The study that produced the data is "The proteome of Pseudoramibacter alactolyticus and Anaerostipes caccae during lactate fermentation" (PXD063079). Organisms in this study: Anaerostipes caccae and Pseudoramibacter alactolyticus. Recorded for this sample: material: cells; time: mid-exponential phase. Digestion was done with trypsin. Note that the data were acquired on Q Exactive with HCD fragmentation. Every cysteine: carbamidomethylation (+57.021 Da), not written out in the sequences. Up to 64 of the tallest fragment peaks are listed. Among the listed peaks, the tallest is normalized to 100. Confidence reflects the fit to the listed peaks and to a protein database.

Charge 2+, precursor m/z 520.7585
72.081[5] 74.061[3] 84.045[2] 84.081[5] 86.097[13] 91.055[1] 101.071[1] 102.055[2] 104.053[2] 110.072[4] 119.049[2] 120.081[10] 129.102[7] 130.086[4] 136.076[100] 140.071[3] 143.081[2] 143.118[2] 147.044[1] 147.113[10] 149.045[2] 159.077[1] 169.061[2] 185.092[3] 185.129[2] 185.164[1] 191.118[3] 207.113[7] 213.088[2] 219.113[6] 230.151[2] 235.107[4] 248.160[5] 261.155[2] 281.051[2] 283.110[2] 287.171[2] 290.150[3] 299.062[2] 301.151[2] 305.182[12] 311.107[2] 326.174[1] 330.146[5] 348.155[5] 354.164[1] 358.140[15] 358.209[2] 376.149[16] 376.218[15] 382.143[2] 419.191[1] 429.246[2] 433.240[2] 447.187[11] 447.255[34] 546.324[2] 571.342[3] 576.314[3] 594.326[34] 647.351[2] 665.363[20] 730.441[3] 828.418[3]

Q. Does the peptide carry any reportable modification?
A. Yes, report cyclisation to pyroglutamate on the N-terminus.

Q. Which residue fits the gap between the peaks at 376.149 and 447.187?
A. The residue mass of alanine (A) is 71.037, which matches the gap of 71.038.

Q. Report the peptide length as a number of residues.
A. A total of 10 residues.

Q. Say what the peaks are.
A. 147.113: y1 +K; 248.160: y2 +T; 305.182: y3 +G; 376.218: y4 +A; 447.255: y5 +A; 594.326: y6 +F; 665.363: y7 +A; 828.418: y8 +Y; 213.088: b2 +(-17.03)-QT; 376.149: b3 +Y; 447.187: b4 +A; 129.102: y1-H2O; 130.086: y1-NH3; 230.151: y2-H2O; 287.171: y3-H2O; 358.209: y4-H2O; 429.246: y5-H2O; 576.314: y6-H2O; 647.351: y7-H2O; 358.140: b3-H2O; 84.045: a1; 185.092: a2; 348.155: a3; 419.191: a4; 143.081: int. AA; 159.077: int. GT; 191.118: int. AF-CO; 207.113: int. YA-CO; 219.113: int. AF; 235.107: int. YA; 290.150: int. AFA; 301.151: int. AAGT; 74.061: imm. T; 84.081: imm. K-NH3; 101.071: imm. Q; 120.081: imm. F; 136.076: imm. Y

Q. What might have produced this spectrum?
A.
1) (-17.03)-QTYAFAAGTK, 99%
Probably co-isolated: M(+15.99)YAIIATGGK [z=2] - 261.155: y3; 311.107: b2; 382.143: b3; 433.240: y5; 546.324: y6; 730.441: y8